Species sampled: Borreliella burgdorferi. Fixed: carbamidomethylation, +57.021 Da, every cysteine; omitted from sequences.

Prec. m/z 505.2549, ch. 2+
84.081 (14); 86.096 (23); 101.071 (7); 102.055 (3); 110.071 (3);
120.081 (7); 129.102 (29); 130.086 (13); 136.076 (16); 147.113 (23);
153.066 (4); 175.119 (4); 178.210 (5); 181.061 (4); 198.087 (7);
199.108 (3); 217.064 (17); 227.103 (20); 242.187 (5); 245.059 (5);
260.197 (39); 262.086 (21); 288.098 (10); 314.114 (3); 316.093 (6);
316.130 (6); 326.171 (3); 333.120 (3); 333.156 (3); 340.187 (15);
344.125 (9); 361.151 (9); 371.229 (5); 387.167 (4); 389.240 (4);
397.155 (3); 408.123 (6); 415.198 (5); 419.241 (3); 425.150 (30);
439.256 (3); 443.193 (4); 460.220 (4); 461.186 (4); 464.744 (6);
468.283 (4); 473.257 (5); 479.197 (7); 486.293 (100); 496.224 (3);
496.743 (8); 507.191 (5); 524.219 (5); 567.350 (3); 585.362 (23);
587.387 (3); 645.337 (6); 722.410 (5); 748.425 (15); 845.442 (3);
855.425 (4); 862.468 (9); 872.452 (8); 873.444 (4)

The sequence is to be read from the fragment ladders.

A neutral mass of 1008.495 Da follows from the precursor at m/z 505.2549 with charge 2+.

Stepping through the y ions from the C-terminus, beginning from water plus a proton (19.018):
y1 147.113: +128.095 = K
y2 260.197: +113.084 = L/I
y3 389.240: +129.043 = E
y4 486.293: +97.053 = P
y5 585.362: +99.069 = V
y6 748.425: +163.063 = Y
y7 862.468: +114.043 = N
From the final y ion to the whole peptide (MH+): 147.03 = M(+15.99)

Start at 1.007 (a proton) and follow the b series from the N-terminus:
b2 262.086: +261.079 = possibly C(+57.02) + T, or M(+15.99) + N
b3 425.150: +163.064 = Y
b4 524.219: +99.069 = V

Calculated mass 1008.495 Da; matched peptide M(+15.99)NYVPELK. Telling L from I takes more than these masses.

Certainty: 99%
Fragment ions: 147.113 = y1, 260.197 = y2, 389.240 = y3, 486.293 = y4, 585.362 = y5, 748.425 = y6, 862.468 = y7, 262.086 = b2, 425.150 = b3, 524.219 = b4, 129.102 = y1-18, 130.086 = y1-17, 242.187 = y2-18, 371.229 = y3-18, 468.283 = y4-18, 567.350 = y5-18, 845.442 = y7-17, 198.087 = b2-64, 245.059 = b2-17, 361.151 = b3-64, 408.123 = b3-17, 460.220 = b4-64, 507.191 = b4-17, 397.155 = a3, 496.224 = a4, 473.257 = precursor-64(2+), 496.743 = precursor-17(2+), 199.108 = internal PE-28, 227.103 = internal PE, 326.171 = internal VPE, 340.187 = internal PEL, 439.256 = internal VPEL, 84.081 = imm K-17, 86.096 = imm L/I, 102.055 = imm E, 136.076 = imm Y